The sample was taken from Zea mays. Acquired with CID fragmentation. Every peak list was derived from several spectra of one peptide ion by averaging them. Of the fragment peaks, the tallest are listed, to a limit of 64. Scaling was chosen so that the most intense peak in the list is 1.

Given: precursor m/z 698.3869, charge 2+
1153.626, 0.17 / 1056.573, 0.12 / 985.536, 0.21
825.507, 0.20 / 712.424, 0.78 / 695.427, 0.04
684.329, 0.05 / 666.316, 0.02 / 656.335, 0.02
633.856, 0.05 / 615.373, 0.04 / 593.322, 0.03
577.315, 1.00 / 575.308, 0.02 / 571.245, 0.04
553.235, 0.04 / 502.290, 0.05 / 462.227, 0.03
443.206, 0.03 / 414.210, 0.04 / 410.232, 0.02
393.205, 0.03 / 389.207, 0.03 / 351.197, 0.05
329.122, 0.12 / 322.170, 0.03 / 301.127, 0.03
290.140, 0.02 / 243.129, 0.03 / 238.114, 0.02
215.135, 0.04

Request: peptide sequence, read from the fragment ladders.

From precursor m/z 698.3869 and charge 2+, the neutral mass comes to 1394.759 Da.

y series, read from the C-terminus, beginning at water plus a proton (19.018):
y2 290.140: +271.122 = a gap that could be D + R
y3 389.207: +99.067 = V
y4 502.290: +113.083 = L/I
y5 615.373: +113.083 = L/I
y6 712.424: +97.051 = P
y7 825.507: +113.083 = L/I
y? 985.536: +160.029 = a gap that could be C + G
y? 1056.573: +71.037 = A
y? 1153.626: +97.053 = P
Whole peptide (MH+) minus the last y ion: 242.14 = a gap that could be E + L/I, or K + N

Start at 1.007 (a proton) and follow the b series from the N-terminus:
b2 243.129: +242.122 = a gap that could be E + L/I, or K + N
b? 571.245: +328.116 = an unassigned stretch
b? 684.329: +113.084 = L/I

Together the steps give [242.122]PA[160.029]LPLLV[271.122], with each open stretch written as its mass. Mass does not tell L from I, so L stands for either.

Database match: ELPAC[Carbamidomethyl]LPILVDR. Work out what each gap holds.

The gap of 242.122 is EL, calculated 242.127.
The gap of 160.029 is C[Carbamidomethyl], calculated 160.031.
The gap of 271.122 is DR, calculated 271.128.
The peptide's calculated mass is 1394.759 Da.

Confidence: very high
Fragment annotation: a2 (215.135); b2 (243.129); y2 (290.140); b3-H2O (322.170); int PAC[Carbamidomethyl] (329.122); y3 (389.207); b4-H2O (393.205); y4 (502.290); b5-H2O (553.235); b5 (571.245); y10(2+) (577.315); y5 (615.373); y11(2+) (633.856); a6 (656.335); b6-H2O (666.316); b6 (684.329); y6 (712.424); y7 (825.507); y8 (985.536); y9 (1056.573); y10 (1153.626)